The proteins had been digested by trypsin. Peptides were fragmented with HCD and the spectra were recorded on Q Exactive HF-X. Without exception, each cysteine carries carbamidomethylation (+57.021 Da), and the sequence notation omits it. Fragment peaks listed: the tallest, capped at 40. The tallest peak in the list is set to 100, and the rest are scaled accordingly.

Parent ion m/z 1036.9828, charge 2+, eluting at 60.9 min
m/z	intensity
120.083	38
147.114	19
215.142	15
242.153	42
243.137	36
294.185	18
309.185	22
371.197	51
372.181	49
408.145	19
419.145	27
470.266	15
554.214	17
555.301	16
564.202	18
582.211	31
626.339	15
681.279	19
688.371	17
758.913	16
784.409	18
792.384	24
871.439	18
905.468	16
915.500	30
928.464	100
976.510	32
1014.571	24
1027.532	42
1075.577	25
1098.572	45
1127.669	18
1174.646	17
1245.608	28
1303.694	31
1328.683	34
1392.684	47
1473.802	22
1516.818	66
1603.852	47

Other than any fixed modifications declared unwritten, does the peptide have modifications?
Yes, record oxidation on M8.

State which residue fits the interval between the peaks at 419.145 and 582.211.
A difference of 163.066 is observed; it matches tyrosine (Y), residue mass 163.063.

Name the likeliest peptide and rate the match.
  SSDEYVFM[Oxidation]AVGSSAANFFK, probability 0.99

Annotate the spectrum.
120.083 = imm(F), 147.114 = y1+, 294.185 = y2+, 408.145 = DEY internal, 419.145 = b4+, 554.214 = a5+, 555.301 = y4+, 564.202 = b5-H2O+, 582.211 = b5+, 626.339 = y5+, 681.279 = b6+, 784.409 = y7+, 871.439 = y8+, 928.464 = y9+, 1027.532 = y10+, 1098.572 = y11+, 1245.608 = y12+, 1328.683 = y13-CH4SO+, 1392.684 = y13+
Probably mixed in: IEEVSPEYLVNLANQVEK, 2+, precursor 1037.56. Ions: 243.137 = b2+, 372.181 = b3+, 688.371 = y6+, 915.500 = y8+, 1014.571 = y9+, 1516.818 = y13+, 1603.852 = y14+